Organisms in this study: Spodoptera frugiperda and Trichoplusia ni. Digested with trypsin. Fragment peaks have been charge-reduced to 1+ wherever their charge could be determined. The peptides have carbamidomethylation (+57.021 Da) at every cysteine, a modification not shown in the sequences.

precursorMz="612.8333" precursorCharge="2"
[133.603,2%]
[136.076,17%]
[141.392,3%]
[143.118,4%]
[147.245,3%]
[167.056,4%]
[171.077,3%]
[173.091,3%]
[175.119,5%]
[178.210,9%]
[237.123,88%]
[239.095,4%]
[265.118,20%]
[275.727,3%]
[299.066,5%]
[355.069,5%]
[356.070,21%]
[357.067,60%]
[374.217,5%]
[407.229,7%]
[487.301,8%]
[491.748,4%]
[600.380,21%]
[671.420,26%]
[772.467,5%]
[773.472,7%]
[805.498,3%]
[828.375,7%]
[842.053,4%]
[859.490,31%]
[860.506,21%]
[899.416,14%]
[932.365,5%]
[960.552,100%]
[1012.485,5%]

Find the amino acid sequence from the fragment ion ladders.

The uncharged mass of the precursor at m/z 612.8333 (2+) is 1223.652 Da.

y fragments, read from the C-terminus, starting with one water and one proton (19.018):
y1 175.119: +156.101 = R
y3 374.217: +199.098 = a gap that fits A + Q (order open)
y4 487.301: +113.084 = L/I
y5 600.380: +113.079 = L/I
y6 671.420: +71.040 = A
y7 772.467: +101.047 = T
y8 859.490: +87.023 = S
y9 960.552: +101.062 = T
From the final y ion to the whole peptide (MH+): 264.11 = a gap that fits T + Y (order open)

Reading, N- to C-terminus: [264.11 Da]TSTALL[199.098 Da]R (unresolved stretches are given as masses). L is written for L/I.

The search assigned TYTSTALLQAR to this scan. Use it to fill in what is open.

TY accounts for the 264.11 gap (calc. 264.111).
QA accounts for the 199.098 gap (calc. 199.096).
Whole peptide: calculated 1223.651 Da, measured 1223.652.

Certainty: almost certain
Interpreted peaks: [(136.08, "imm. Y"), (173.09, "int. TA"), (175.12, "y1"), (237.12, "a2"), (265.12, "b2"), (374.22, "y3"), (487.30, "y4"), (600.38, "y5"), (671.42, "y6"), (772.47, "y7"), (859.49, "y8"), (960.55, "y9")]